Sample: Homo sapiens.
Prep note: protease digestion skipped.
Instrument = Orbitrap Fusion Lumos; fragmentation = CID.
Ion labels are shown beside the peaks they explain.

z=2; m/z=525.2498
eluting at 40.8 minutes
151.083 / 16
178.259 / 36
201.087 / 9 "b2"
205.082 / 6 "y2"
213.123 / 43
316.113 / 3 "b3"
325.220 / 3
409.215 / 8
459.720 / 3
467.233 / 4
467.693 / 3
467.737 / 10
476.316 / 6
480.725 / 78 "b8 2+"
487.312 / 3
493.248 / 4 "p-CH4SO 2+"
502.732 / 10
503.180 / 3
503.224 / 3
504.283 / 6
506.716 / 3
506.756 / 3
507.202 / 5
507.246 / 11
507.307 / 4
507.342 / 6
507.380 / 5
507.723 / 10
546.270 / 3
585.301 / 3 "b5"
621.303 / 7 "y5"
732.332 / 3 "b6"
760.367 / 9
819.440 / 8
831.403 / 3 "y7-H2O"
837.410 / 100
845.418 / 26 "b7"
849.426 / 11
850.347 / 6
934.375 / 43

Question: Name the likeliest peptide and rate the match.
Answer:
1) AEDLRM(ox)LDA (99%)

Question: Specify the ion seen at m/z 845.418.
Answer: You are looking at b7 at m/z 845.418, which corresponds to the first 7 residues (AEDLRML), charge 1+.

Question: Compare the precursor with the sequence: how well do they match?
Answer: Error -0.8 ppm vs. calculated m/z 525.2502.

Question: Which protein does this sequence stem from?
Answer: DNA-binding protein Ikaros (IKZF1, Q13422), residues 79 to 87.

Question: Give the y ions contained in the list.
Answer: y2 and y5.